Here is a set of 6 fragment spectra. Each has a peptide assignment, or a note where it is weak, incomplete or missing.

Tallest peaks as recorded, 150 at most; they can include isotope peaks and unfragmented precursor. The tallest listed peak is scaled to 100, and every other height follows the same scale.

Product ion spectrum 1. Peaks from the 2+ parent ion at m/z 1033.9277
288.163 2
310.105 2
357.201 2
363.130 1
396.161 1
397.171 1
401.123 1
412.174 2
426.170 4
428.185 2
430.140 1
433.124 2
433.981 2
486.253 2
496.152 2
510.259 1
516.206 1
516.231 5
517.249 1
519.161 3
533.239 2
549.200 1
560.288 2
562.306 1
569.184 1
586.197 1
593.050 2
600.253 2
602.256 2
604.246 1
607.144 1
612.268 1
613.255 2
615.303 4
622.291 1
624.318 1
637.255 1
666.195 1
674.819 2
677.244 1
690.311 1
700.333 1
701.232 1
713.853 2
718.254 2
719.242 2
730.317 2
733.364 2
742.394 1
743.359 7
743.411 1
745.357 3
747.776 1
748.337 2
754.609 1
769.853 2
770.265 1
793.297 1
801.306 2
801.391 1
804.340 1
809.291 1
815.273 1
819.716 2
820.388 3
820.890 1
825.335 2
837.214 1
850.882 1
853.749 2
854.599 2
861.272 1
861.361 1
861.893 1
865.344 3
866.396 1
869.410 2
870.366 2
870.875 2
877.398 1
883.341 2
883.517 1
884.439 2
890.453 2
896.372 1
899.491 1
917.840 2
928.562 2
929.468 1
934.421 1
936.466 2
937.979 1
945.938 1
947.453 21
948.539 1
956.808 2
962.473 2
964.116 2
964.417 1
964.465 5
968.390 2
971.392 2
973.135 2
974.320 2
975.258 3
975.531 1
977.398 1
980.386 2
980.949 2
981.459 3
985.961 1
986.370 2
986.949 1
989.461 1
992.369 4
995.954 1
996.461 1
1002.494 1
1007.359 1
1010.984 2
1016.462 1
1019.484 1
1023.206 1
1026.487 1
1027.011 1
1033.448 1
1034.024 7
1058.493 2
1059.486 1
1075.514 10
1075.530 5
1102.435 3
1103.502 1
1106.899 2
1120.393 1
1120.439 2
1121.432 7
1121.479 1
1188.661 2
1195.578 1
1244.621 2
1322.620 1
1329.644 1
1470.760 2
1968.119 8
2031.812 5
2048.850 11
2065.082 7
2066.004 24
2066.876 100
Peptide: EAENC[Carbamidomethyl]DC[Carbamidomethyl]LQGFQVC[Carbamidomethyl]HSL (prob. 90%)
Monoisotopic mass: 2065.8292 Da
Precursor error: +5.6 ppm
Cleavages seen: 7 of 16
Identified fragments: y4 = 516.23 | y5 = 615.30 | y6 = 743.36 | y8 = 947.45 | y9 = 1075.51 | y11++ = 674.82 | b6 = 719.24 | b8 = 992.37 | b16++ = 968.39 | y9-NH3 = 1058.49 | b4-H2O = 426.17 | b5-H2O = 586.20 | b6-H2O = 701.23 | b7-H2O = 861.27 | precursor = 2066.88

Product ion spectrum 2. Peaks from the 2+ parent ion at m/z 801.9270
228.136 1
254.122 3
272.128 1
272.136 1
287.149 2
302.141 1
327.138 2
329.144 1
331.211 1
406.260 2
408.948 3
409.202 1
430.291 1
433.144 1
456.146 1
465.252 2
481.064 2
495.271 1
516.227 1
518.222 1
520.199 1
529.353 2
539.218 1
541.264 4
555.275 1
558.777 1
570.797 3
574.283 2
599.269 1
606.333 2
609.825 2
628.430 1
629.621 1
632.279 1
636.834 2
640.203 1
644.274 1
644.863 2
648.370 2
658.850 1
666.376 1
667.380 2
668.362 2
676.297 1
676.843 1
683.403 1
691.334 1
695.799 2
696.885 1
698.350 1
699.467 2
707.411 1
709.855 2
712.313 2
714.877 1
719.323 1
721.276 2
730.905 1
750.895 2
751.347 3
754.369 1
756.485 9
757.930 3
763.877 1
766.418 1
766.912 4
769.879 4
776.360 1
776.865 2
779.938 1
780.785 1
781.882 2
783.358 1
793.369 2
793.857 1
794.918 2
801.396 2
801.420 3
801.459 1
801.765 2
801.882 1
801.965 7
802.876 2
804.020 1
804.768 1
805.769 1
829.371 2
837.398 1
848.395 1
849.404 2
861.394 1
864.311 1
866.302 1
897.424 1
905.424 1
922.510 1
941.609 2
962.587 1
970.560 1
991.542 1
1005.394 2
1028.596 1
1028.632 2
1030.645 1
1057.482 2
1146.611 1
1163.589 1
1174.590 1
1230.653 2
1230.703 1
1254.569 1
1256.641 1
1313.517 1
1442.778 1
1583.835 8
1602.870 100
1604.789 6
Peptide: AAETSDSK[Carbamidomethyl]GAVVVGVR (prob. 40%)
Identified fragments: y3 = 331.21 | y5 = 529.35 | y6 = 628.43 | y7 = 699.47 | y8 = 756.49 | y9 = 941.61 | y10 = 1028.63 | y12 = 1230.70 | y13++ = 666.38 | y14++ = 730.91 | y15++ = 766.42 | b3 = 272.13 | b13++ = 636.83 | b15++ = 714.88 | y14-H2O = 1442.78 | b3-H2O = 254.12 | b8-H2O = 829.37 | b11-NH3 = 1057.48 | precursor = 1602.87

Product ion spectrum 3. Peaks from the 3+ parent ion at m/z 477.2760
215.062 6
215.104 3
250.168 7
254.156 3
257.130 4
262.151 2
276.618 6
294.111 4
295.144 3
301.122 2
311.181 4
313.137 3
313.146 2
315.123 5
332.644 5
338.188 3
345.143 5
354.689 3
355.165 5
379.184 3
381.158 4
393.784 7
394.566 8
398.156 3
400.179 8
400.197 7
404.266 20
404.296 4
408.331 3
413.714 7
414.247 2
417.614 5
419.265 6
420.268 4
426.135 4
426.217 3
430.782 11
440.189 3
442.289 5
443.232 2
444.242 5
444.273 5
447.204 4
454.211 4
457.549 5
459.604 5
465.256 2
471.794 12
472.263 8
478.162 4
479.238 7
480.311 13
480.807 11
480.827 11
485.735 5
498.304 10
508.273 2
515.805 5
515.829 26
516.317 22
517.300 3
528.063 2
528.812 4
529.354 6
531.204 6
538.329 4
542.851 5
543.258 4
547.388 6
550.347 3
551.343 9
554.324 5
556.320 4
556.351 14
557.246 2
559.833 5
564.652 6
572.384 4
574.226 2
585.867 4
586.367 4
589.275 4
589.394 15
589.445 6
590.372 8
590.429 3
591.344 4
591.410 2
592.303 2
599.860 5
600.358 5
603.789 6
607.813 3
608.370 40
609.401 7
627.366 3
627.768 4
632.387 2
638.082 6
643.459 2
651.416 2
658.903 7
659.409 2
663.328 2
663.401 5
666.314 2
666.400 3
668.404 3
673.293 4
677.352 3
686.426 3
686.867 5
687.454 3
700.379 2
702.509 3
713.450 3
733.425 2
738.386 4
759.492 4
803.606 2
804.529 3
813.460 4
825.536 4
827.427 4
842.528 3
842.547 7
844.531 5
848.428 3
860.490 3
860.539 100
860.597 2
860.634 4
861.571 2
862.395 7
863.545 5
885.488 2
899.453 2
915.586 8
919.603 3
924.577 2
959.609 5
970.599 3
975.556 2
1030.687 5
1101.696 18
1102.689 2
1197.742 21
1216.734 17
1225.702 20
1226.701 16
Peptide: DVNAAVGTIK[Carbamidomethyl]TKR (prob. 75%)
Identified fragments: y3 = 404.27 | y4 = 589.39 | y7 = 860.54 | y7++ = 430.78 | y8 = 959.61 | y8++ = 480.31 | y9++ = 515.83 | y10 = 1101.70 | y10++ = 551.34 | y11++ = 608.37 | b2 = 215.10 | b4 = 400.18 | y7-H2O = 842.53 | y8-NH3++ = 471.79 | y11-NH3++ = 599.86 | y11-NH3++ isotope = 600.36

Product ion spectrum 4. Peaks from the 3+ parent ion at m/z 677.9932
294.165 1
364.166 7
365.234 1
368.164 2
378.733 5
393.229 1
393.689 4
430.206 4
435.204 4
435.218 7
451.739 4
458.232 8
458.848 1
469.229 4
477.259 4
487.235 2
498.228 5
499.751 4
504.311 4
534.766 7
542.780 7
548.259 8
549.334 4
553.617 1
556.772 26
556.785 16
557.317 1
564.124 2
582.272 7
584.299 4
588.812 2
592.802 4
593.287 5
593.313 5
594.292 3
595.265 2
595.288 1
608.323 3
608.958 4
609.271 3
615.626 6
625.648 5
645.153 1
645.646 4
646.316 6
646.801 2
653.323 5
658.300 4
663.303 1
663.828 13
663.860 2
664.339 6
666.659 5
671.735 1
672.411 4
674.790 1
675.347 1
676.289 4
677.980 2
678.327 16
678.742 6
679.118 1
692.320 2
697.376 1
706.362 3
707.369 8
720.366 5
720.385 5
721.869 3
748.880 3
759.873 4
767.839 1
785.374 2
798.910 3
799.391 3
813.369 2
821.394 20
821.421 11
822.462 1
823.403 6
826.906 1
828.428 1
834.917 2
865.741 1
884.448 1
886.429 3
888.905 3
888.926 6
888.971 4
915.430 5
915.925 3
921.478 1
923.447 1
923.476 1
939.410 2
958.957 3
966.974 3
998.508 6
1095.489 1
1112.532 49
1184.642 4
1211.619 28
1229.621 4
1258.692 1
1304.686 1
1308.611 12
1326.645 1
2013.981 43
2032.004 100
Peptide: VGVHRYN[Deamidated]GNNVDLGTAC[Carbamidomethyl]GK (prob. 90%)
Monoisotopic mass: 2030.9592 Da
Precursor error: -0.7 ppm
Cleavages seen: 13 of 18
Taxon: Arabidopsis thaliana
Identified fragments: y3 = 364.17 | y4 = 435.20 | y6 = 593.29 | y7 = 706.36 | y8 = 821.39 | y16++ = 888.91 | y18++ = 966.97 | b4 = 393.23 | b5 = 549.33 | b8 = 884.45 | b9 = 998.51 | b9++ = 499.75 | b10 = 1112.53 | b10++ = 556.77 | b11 = 1211.62 | b12 = 1326.65 | b12++ = 663.83 | b13++ = 720.37 | b14++ = 748.88 | b15++ = 799.39 | b16++ = 834.92 | b10-NH3 = 1095.49 | b10-NH3++ = 548.26 | b12-H2O = 1308.61 | a4 = 365.23 | y6 isotope = 594.29

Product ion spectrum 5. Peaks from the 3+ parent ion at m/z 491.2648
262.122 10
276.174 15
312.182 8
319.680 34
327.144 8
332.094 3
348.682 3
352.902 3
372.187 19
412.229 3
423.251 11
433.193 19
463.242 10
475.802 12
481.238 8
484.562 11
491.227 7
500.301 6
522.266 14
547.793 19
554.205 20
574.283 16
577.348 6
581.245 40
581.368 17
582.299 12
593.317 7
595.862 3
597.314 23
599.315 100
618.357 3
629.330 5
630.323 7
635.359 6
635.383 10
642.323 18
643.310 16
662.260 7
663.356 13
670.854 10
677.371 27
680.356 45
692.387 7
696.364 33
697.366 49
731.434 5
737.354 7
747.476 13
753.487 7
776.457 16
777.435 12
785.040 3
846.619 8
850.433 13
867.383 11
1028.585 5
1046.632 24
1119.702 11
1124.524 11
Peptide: LTYK[Carbamidomethyl]NVPTWHR (prob. 60%)
Identified fragments: y2 = 312.18 | y4 = 599.32 | y5 = 696.36 | y5++ = 348.68 | y8++ = 547.79 | y9++ = 629.33 | b5 = 677.37 | y3-NH3 = 481.24 | y6-H2O = 777.44 | y10-H2O++ = 670.85

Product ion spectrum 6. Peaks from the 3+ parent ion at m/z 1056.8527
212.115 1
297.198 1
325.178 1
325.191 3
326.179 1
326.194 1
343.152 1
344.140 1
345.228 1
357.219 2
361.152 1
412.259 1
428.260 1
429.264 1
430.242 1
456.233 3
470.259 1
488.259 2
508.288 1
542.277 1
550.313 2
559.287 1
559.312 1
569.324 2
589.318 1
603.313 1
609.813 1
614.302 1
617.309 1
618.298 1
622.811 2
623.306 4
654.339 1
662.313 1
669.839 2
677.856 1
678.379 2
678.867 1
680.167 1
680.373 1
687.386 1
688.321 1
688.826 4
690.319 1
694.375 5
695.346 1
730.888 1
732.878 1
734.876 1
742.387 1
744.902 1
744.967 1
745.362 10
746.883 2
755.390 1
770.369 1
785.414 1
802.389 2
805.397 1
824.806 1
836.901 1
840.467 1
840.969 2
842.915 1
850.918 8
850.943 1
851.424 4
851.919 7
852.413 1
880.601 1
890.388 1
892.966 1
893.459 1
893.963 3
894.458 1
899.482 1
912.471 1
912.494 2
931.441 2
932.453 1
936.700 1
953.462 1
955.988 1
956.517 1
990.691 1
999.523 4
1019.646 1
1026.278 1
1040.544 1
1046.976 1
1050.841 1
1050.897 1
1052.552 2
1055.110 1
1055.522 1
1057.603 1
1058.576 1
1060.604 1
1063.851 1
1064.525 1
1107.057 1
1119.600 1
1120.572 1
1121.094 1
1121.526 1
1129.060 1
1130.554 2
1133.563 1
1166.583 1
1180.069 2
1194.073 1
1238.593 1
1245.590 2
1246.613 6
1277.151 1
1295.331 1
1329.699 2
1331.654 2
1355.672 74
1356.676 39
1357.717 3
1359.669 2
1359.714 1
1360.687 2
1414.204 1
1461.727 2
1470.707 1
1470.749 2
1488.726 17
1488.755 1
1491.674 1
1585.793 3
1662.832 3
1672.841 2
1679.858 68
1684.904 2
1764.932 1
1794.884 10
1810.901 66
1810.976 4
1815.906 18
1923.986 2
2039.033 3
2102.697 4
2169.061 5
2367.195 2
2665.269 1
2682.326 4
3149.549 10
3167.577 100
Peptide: IAATMENAQ[Deamidated]KGEIMPNIPQMSAFWYAVR (prob. 55%) or IAATMENAQKGEIMPNIPQMSAFWYAVR with an M+1 precursor (prob. 40%)
Taxon: Escherichia coli
Identified fragments under the best match: y3 = 345.23 | y4 = 508.29 | y5 = 694.38 | y7 = 912.47 | y8 = 999.52 | y9 = 1130.55 | y11 = 1355.67 | y12++ = 734.88 | y14 = 1679.86 | y15 = 1810.90 | y16 = 1923.99 | y20 = 2367.20 | b4 = 357.22 | b5 = 488.26 | b6 = 617.31 | b8 = 802.39 | b9 = 931.44 | b12 = 1245.59 | b12++ = 623.31 | b14++ = 745.36 | b16++ = 850.92 | b18++ = 955.99 | b19 = 2039.03 | b21++ = 1129.06 | y11-NH3++ = 669.84 | y14-NH3 = 1662.83 | b12-H2O++ = 614.30 | b27-H2O++ = 1488.73 | precursor-H2O+++ = 1050.84 | int PNI = 325.19 | int IMPN = 456.23 | int PNI isotope = 326.19 | b16++ isotope = 851.42 | b16++ 2nd isotope = 851.92 | b9 isotope = 932.45 | y11 isotope = 1356.68

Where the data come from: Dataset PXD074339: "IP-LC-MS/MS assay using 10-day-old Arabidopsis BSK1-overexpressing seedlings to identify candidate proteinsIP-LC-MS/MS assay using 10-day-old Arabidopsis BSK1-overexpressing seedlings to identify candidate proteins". The material is from Arabidopsis thaliana. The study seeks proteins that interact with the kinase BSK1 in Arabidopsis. Conditions of this sample: material: seedlings; time: 10 days; extract: anti-GFP immunoprecipitation. Peptides were produced with trypsin as the protease. Setup: timsTOF Pro, CID.